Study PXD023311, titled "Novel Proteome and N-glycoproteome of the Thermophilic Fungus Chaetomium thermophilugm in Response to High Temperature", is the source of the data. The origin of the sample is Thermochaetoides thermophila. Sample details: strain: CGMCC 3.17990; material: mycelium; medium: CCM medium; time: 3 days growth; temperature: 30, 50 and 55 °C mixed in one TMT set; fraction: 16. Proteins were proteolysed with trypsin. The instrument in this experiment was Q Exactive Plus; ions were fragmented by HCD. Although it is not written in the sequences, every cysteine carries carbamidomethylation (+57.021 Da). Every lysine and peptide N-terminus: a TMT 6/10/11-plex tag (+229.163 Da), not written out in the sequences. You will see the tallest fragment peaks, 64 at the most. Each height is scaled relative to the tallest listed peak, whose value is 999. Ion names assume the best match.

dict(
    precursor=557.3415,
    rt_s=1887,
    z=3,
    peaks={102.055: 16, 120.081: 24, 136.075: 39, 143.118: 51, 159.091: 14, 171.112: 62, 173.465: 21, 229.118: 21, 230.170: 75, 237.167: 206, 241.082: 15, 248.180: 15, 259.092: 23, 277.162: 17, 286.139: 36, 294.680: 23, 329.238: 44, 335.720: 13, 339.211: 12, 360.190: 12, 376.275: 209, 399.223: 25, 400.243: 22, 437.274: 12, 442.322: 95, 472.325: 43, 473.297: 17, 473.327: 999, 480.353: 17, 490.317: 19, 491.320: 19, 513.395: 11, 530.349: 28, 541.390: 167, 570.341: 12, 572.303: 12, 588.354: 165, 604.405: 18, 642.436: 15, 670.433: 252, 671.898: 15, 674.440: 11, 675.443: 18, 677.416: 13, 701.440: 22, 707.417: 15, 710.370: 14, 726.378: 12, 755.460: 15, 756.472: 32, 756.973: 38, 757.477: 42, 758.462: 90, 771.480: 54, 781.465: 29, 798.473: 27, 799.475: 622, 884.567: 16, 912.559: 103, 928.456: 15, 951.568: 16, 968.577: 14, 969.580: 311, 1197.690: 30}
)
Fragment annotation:
376.275 → y1
473.327 → y2
237.167 → y2^2+
588.354 → y3
294.680 → y3^2+
701.440 → y4
758.462 → y5
329.238 → b1
442.322 → b2
541.390 → b3
670.433 → b4
799.475 → b5
912.559 → b6
969.580 → b7
1197.690 → b9
570.341 → y3-H2O
781.465 → b5-H2O
951.568 → b7-H2O
513.395 → a3
642.436 → a4
771.480 → a5
884.567 → a6
143.118 → int LG-CO
171.112 → int LG
229.118 → int VE
241.082 → int EE-H2O
259.092 → int EE
286.139 → int GLD
399.223 → int LGLD
102.055 → imm. E
230.170 → intact tag
Call: VLVEELGLDPK, 99%
Monoisotopic mass: 1669.0068 Da
Mass error: -2.5 ppm
Intensity explained: 85%
Bonds covered: 10 of 10
Organism: Chaetomium thermophilum